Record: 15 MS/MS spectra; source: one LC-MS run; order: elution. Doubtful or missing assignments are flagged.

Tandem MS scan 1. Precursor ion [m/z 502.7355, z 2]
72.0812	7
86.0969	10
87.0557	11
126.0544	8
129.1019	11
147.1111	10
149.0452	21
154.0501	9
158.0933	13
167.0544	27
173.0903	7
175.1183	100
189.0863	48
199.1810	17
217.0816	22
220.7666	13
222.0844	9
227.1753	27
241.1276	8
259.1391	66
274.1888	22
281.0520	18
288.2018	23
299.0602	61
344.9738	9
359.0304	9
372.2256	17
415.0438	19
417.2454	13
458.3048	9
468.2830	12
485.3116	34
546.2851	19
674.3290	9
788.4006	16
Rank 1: SENQEELR
P(correct): 99%
Fragment annotation: L/I immonium 86.0969, N immonium 87.0557, y(1)-17 158.0933, y(1) 175.1183, a(2) 189.0863, b(2) 217.0816, y(2) 288.2018, y(3) 417.2454, y(4) 546.2851

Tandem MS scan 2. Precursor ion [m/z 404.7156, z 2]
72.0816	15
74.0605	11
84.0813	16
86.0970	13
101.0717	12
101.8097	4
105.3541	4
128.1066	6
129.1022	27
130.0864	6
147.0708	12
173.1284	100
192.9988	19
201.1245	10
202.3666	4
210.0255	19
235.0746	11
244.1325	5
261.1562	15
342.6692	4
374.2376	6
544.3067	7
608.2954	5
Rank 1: TVSM[+15.9949]INK
P(correct): 95%
Fragment annotation: V immonium 72.0816, a(1) 74.0605, K-17 immonium 84.0813, L/I immonium 86.0970, y(1)-18 129.1022, y(1)-17 130.0864, a(2) 173.1284, b(2) 201.1245, int SM[+15.9949] 235.0746, y(2)-17 244.1325, y(2) 261.1562, y(3) 374.2376, y(5)-64 544.3067, y(5) 608.2954

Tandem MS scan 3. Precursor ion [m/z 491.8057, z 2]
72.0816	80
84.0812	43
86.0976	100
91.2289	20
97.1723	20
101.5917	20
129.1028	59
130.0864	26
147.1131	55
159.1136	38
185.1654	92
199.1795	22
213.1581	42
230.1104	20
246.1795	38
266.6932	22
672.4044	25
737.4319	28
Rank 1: VLVGRPDVK
P(correct): 90%
Fragment annotation: V immonium 72.0816, K-17 immonium 84.0812, L/I immonium 86.0976, y(1)-18 129.1028, y(1)-17 130.0864, y(1) 147.1131, a(2) 185.1654, b(2) 213.1581, y(2) 246.1795, b(7) 737.4319

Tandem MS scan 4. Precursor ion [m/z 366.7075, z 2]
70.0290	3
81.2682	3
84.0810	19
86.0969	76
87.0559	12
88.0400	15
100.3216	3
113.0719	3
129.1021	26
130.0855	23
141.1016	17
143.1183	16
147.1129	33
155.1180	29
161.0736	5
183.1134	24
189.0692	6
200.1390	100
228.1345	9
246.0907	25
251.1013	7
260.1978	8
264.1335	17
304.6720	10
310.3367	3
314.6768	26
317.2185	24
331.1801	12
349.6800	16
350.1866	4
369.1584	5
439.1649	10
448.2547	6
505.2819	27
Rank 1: NIGMGIK
P(correct): 98%
Fragment annotation: K-17 immonium 84.0810, L/I immonium 86.0969, a(1) 87.0559, y(1)-18 129.1021, y(1)-17 130.0855, y(1) 147.1129, int GM-28 161.0736, int GM 189.0692, a(2) 200.1390, b(2) 228.1345, int GMG 246.0907, y(2) 260.1978, y(3) 317.2185, y(4) 448.2547, y(5) 505.2819

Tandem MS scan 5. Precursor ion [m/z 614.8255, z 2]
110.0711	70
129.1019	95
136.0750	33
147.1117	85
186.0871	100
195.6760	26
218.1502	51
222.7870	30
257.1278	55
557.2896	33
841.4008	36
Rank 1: ANAYGHGAVAVAK
P(correct): 90%
Fragment annotation: H immonium 110.0711, y(1)-18 129.1019, Y immonium 136.0750, y(1) 147.1117, b(2) 186.0871, y(2) 218.1502, b(3) 257.1278, b(9) 841.4008

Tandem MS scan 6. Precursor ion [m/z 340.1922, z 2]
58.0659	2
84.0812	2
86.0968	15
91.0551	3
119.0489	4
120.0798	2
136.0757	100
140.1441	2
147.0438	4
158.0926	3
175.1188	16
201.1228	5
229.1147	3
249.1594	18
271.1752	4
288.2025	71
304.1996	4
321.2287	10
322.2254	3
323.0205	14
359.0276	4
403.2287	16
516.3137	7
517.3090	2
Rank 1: TVGFGAK
P(correct): 60%
Fragment annotation: K-17 immonium 84.0812, F immonium 120.0798, b(2) 201.1228

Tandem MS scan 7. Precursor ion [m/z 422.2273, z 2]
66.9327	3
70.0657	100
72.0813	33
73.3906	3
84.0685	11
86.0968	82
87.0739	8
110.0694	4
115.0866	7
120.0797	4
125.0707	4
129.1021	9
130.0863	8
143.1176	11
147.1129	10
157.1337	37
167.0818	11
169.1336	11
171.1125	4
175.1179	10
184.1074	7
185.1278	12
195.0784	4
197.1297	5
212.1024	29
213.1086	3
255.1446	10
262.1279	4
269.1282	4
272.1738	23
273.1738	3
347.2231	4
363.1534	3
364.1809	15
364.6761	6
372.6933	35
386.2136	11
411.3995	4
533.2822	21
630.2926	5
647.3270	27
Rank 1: VPNFNPR
P(correct): 99%
Fragment annotation: P immonium 70.0657, V immonium 72.0813, F immonium 120.0797, a(2) 169.1336, y(1) 175.1179, int PN-28 184.1074, b(2) 197.1297, int PN 212.1024, y(2)-17 255.1446, y(2) 272.1738, y(6)-17^2 364.1809, y(6)^2 372.6933, y(3) 386.2136, y(4) 533.2822, y(5)-17 630.2926, y(5) 647.3270

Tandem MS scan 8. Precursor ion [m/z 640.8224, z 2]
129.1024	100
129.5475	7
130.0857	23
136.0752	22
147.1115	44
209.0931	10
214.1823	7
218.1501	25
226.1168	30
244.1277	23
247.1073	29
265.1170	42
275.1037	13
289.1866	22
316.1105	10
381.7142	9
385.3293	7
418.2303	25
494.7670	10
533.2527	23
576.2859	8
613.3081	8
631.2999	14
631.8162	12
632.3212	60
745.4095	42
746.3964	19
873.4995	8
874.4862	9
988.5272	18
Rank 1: EYDKLVDEAAK
P(correct): 99%
Fragment annotation: y(1)-18 129.1024, y(1)-17 130.0857, Y immonium 136.0752, y(1) 147.1115, y(2) 218.1501, int DK 244.1277, a(2) 265.1170, b(2)-18 275.1037, y(3) 289.1866, int DEA 316.1105, y(4) 418.2303, y(9)^2 494.7670, y(5) 533.2527, b(5)-18 631.2999, prec-18^2 631.8162, y(6) 632.3212, y(7) 745.4095, y(8) 873.4995, y(9) 988.5272

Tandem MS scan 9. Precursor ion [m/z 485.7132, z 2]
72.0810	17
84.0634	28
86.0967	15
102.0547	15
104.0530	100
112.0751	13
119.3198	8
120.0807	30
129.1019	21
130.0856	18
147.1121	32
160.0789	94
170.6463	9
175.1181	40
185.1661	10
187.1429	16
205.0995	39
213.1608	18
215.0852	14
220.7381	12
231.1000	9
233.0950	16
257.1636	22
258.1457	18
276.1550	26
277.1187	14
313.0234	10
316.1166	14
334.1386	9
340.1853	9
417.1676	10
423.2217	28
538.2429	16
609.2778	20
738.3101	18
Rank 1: MTEADFEK
P(correct): 99%
Fragment annotation: E immonium 102.0547, M immonium 104.0530, F immonium 120.0807, y(1)-18 129.1019, y(1)-17 130.0856, y(1) 147.1121, a(2) 205.0995, b(2)-18 215.0852, b(2) 233.0950, y(2)-18 258.1457, y(2) 276.1550, int FE 277.1187, a(3) 334.1386, y(3) 423.2217, y(4) 538.2429, y(5) 609.2778

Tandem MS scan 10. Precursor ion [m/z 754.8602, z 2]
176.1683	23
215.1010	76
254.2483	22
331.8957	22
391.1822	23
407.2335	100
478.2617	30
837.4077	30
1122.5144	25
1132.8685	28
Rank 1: VDATGDITEEAPYK
P(correct): 90%
Fragment annotation: b(2) 215.1010, y(3) 407.2335, y(4) 478.2617, y(7) 837.4077, y(10) 1122.5144

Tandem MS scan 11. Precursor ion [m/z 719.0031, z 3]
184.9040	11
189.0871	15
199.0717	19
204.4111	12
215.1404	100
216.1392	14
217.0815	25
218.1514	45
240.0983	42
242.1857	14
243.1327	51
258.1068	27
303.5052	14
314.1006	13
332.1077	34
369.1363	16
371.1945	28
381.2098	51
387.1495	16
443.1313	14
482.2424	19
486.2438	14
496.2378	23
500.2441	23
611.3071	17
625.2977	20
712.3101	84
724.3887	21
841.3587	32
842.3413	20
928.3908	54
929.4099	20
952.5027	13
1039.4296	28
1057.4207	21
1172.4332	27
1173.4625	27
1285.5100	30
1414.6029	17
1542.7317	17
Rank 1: LEQELKEIDESESEDYAK
P(correct): 99%
Fragment annotation: int ES-28 189.0871, int ES-18 199.0717, a(2) 215.1404, int ES 217.0815, y(2) 218.1514, int EQ-18 240.0983, int LK 242.1857, b(2) 243.1327, int EQ 258.1068, int DES-18 314.1006, int DES 332.1077, b(3) 371.1945, y(3) 381.2098, int EQE 387.1495, y(4) 496.2378, b(4) 500.2441, y(6) 712.3101, b(6)-17 724.3887, y(7) 841.3587, y(8) 928.3908, y(9)-18 1039.4296, y(9) 1057.4207, y(12) 1414.6029

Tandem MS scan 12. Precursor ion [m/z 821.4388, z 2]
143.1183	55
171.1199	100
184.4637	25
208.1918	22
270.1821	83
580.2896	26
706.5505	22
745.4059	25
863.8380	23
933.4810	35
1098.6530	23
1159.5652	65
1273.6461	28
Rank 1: AVVVNPESTGVAIEEK
P(correct): 90%
Fragment annotation: a(2) 143.1183, b(3) 270.1821, y(11)^2 580.2896, y(7) 745.4059, y(9) 933.4810, y(11) 1159.5652, y(12) 1273.6461

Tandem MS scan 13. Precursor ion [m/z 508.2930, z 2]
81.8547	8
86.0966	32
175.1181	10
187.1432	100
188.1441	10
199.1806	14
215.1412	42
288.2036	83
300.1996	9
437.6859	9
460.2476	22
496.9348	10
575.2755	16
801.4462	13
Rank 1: TLLIDGDIR
P(correct): 99%
Fragment annotation: L/I immonium 86.0966, y(1) 175.1181, a(2) 187.1432, a(2) iso1 188.1441, b(2) 215.1412, y(2) 288.2036, y(4) 460.2476, y(5) 575.2755, y(7) 801.4462

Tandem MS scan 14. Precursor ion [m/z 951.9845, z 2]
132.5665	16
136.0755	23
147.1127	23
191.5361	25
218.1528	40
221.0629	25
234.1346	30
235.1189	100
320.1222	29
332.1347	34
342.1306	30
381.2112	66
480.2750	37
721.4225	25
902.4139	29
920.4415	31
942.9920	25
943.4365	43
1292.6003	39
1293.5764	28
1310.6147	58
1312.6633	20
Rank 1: HPDEINTLFDGAIVYAK
P(correct): 99%
Fragment annotation: Y immonium 136.0755, y(1) 147.1127, y(2) 218.1528, b(2) 235.1189, int FDG 320.1222, b(3)-18 332.1347, int PDE 342.1306, y(3) 381.2112, y(4) 480.2750, y(7) 721.4225, b(8) 920.4415, prec-18^2 942.9920, b(12)-18 1292.6003, b(12)-17 1293.5764, b(12) 1310.6147

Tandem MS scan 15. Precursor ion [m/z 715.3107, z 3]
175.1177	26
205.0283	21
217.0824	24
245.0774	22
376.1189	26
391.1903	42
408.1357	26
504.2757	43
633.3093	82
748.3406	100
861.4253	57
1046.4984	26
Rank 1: MDEYMEALDGQLDEISER
P(correct): 90%
Fragment annotation: y(1) 175.1177, int SE 217.0824, b(3) 376.1189, y(3) 391.1903, int DEY 408.1357, y(4) 504.2757, y(5) 633.3093, y(6) 748.3406, y(7) 861.4253, y(9) 1046.4984

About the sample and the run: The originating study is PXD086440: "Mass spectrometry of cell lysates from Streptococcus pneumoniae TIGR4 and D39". The study's record names Streptococcus pneumoniae TIGR4 and Streptococcus pneumoniae D39. Recorded for this sample: strain: D39; genotype: wild type; material: cell lysate; extract: size-exclusion fractions 4-5, >10 kDa, SDS-PAGE band. Peptides were generated by digestion with trypsin. Instrument used: Q Exactive HF.